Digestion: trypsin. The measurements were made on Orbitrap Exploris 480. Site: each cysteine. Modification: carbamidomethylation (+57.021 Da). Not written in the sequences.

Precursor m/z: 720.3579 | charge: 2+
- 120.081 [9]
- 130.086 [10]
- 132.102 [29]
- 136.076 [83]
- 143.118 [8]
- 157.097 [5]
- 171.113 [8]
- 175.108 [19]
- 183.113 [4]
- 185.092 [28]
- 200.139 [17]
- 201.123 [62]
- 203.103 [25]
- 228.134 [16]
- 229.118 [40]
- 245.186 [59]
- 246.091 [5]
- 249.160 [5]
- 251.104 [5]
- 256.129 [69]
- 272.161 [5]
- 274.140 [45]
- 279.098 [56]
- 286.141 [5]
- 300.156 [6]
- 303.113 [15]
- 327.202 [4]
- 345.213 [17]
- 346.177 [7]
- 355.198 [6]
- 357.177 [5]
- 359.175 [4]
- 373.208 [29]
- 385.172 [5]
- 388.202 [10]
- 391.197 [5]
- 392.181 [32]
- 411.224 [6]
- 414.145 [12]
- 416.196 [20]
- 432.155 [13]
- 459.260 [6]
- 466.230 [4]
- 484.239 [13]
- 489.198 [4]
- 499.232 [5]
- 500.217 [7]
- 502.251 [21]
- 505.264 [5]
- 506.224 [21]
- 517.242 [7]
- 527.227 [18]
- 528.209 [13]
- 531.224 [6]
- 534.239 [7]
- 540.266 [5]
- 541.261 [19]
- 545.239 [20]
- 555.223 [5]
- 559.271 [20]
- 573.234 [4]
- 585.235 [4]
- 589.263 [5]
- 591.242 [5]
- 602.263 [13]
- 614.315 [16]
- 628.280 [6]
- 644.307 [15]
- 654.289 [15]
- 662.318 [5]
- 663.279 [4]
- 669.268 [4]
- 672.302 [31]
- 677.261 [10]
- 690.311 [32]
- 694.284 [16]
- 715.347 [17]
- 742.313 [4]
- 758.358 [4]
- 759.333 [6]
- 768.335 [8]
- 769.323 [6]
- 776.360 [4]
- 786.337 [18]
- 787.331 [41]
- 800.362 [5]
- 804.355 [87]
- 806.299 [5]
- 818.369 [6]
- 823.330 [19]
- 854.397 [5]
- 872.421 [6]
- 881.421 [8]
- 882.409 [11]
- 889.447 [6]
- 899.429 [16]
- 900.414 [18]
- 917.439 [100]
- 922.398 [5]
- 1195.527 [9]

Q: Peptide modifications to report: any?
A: None.

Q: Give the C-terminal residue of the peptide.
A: The residue is leucine or isoleucine (L/I).

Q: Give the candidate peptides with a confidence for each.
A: TTAVEGMNIYDLL
Certainty: very strong, 99%

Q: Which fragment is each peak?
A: y1 at 132.102, immonium Y at 136.076, int. AV-CO at 143.118, int. AV at 171.113, a2 at 175.108, b2-H2O at 185.092, int. NI-CO at 200.139, int. VE-CO at 201.123, b2 at 203.103, int. NI at 228.134, int. VE at 229.118, y2 at 245.186, int. MN at 246.091, int. YD-CO at 251.104, b3-H2O at 256.129, int. TAV at 272.161, b3 at 274.140, int. YD at 279.098, int. VEG at 286.141, int. AVE at 300.156, int. GMN at 303.113, a4 at 345.213, b4-H2O at 355.198, int. AVEG at 357.177, int. MNI at 359.175, b4 at 373.208, int. NIY at 391.197, int. IYD at 392.181, int. GMNI at 416.196, int. EGMN at 432.155, b5-H2O at 484.239, b5 at 502.251, y4-H2O at 505.264, int. NIYD at 506.224, b6-H2O at 541.261, b6 at 559.271, a7 at 662.318, b7-H2O at 672.302, b7 at 690.311, a8 at 776.360, b8-H2O at 786.337, b8-NH3 at 787.331, b8 at 804.355, a9 at 889.447, b9-H2O at 899.429, b9-NH3 at 900.414, b9 at 917.439, b11 at 1195.527

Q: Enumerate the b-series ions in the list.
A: b2, b3, b4, b5, b6, b7, b8, b9 and b11.

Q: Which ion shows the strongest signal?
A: That peak, m/z 917.439, is b9: the first 9 residues (TTAVEGMNI), charge 1+.

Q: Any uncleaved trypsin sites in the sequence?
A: No missed cleavages.